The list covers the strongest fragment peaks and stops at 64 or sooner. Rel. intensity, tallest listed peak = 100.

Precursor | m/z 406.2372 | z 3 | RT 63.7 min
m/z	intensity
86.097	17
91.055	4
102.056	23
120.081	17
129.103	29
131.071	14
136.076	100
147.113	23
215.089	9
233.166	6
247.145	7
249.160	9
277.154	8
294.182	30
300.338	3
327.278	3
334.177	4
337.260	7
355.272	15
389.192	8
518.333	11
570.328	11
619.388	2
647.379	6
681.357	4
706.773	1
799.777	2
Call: KLIYEYLFK (confidence 99%)
Modified residues: none
Theoretical neutral mass: 1215.6903 Da
Mass error: -0.5 ppm
Explained intensity: 82%
Bond coverage: 5 of 8
Source protein: 40S ribosomal protein S10, putative (PF3D7_0719700, Q8IBQ5)
Protein positions: 20-28
Ion assignments:
86.097	17	L/I immonium
91.055	4	?
102.056	23	E immonium
120.081	17	F immonium
129.103	29	y1-H2O
131.071	14	?
136.076	100	Y immonium
147.113	23	y1
215.089	9	?
233.166	6	?
247.145	7	?
249.160	9	?
277.154	8	y2-NH3
294.182	30	y2
300.338	3	?
327.278	3	a3
334.177	4	?
337.260	7	b3-H2O
355.272	15	b3
389.192	8	?
518.333	11	b4
570.328	11	y4
619.388	2	a5
647.379	6	b5
681.357	4	y5-H2O
706.773	1	?
799.777	2	?

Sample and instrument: Source organism: Plasmodium falciparum 3D7. The sample: strain: 3D7. The digest was prepared with trypsin. Instrument and fragmentation method: Q Exactive HF-X, HCD.